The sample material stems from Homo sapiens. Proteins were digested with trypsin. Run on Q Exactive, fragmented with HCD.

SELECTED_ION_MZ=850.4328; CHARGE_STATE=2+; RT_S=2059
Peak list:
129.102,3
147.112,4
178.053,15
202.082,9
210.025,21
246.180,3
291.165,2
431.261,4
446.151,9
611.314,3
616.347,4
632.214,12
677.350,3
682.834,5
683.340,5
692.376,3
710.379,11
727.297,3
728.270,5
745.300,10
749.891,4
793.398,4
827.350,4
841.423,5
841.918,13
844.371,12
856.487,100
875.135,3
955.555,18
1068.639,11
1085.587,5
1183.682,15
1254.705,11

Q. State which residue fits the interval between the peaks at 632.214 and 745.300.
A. The match is leucine or isoleucine (L/I): gap 113.086, residue mass 113.084.

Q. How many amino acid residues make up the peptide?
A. Residue count: 16.

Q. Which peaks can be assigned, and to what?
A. 147.112 = y1 | 246.180 = y2 | 431.261 = y4 | 856.487 = y8 | 955.555 = y9 | 1068.639 = y10 | 1254.705 = y12 | 692.376 = y13 2+ | 749.891 = y14 2+ | 793.398 = y15 2+ | 202.082 = b2 | 446.151 = b4 | 632.214 = b6 | 745.300 = b7 | 844.371 = b8 | 129.102 = y1-H2O | 728.270 = b7-NH3 | 841.423 = parent-H2O 2+ | 841.918 = parent-NH3 2+ | 611.314 = int. PAKEAN

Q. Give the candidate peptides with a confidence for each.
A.
1. NSDEADLVPAKEANVK 99%

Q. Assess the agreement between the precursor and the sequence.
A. Computed m/z 850.4285, giving +5.1 ppm error.

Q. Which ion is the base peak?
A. At m/z 856.487 the ion is y8, which denotes the last 8 residues (PAKEANVK), charge 1+.

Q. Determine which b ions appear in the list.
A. b2, b4, b6, b7 and b8.

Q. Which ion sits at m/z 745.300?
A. At m/z 745.300 the ion is b7, which denotes the first 7 residues (NSDEADL), charge 1+.